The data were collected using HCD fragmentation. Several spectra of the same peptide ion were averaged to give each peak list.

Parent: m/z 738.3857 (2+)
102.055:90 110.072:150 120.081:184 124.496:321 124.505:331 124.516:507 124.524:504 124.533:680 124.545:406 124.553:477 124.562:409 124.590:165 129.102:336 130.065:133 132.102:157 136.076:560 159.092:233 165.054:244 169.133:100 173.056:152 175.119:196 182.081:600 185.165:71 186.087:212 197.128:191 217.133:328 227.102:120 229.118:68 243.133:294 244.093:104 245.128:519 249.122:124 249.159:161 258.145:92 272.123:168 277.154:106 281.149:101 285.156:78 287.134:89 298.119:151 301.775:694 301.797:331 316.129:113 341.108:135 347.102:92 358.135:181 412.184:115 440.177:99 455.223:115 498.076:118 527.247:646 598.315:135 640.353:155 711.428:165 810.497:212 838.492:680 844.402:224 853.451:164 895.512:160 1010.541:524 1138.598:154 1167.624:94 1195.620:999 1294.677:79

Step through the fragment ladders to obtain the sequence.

The precursor appears at m/z 738.3857 with charge 2+; its neutral mass is 1474.757 Da.

b series read N-terminus first; origin at a proton (1.007):
b(n) 640.353: +639.346 = a gap that this step does not resolve
b(n) 838.492: +198.139 = tentatively V + V
b(n) 895.512: +57.020 = G
b(n) 1010.541: +115.029 = D
b(n) 1138.598: +128.057 = Q
b(n) 1195.620: +57.022 = G
b(n) 1294.677: +99.057 = V
Beyond the last b ion, up to the whole peptide (MH+, less water): 163.08 = Y

From these steps alone: <639.346><198.139>GDQGVY.

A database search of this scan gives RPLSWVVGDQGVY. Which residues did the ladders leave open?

- RPLSW: calculated 639.349, observed 639.346
- VV: calculated 198.137, observed 198.139
The whole peptide comes to 1474.757 Da, against 1474.757 measured.

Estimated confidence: 99%
Peaks accounted for: b11 1195.620 | b7 838.492 | y1 182.081 | immonium Y 136.076 | b9 1010.541 | immonium W 159.092 | a7 810.497 | internal GDQG 358.135 | internal VGD 272.123 | b8 895.512 | b5 640.353 | b10 1138.598 | b11++ 598.315 | y2 281.149 | a11 1167.624 | b12 1294.677 | internal QGV 285.156